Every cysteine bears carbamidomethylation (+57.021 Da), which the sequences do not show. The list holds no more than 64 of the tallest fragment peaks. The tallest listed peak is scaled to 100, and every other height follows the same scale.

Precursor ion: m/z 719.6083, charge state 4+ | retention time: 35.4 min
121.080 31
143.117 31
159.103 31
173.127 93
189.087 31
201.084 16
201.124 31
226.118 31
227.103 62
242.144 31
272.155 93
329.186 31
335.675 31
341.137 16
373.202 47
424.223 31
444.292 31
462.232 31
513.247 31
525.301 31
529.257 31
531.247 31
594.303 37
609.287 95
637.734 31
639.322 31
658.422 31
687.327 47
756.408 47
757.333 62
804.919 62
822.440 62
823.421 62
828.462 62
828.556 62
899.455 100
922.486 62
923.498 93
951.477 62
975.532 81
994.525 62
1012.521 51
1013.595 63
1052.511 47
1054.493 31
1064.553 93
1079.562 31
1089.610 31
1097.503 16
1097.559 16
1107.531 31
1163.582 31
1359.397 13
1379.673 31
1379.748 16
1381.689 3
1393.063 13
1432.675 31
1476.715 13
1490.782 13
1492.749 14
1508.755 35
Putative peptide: GTITSIAESGSYTVEDTVLEVEFDGKK
Reliability: 0.60
Neutral mass: 2874.404 Da
Identified fragments: 272.155 -> b3; 373.202 -> b4; 822.440 -> y7; 899.455 -> b10-H2O; 951.477 -> y8; 1064.553 -> y9; 1107.531 -> y20-H2O^2; 1379.673 -> y12; 1508.755 -> y13
Probably co-isolated: VGDVKEGDVIPEVSTAGDIAVTLGEFEK (4+, m/z 719.37): 609.287 -> y5; 823.421 -> y7; 922.486 -> y8; 1012.521 -> b10

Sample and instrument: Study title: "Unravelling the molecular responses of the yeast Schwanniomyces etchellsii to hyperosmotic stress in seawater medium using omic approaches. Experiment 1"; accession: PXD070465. The enzyme used for digestion was trypsin. The mass spectrometer used for acquisition was TripleTOF 6600+.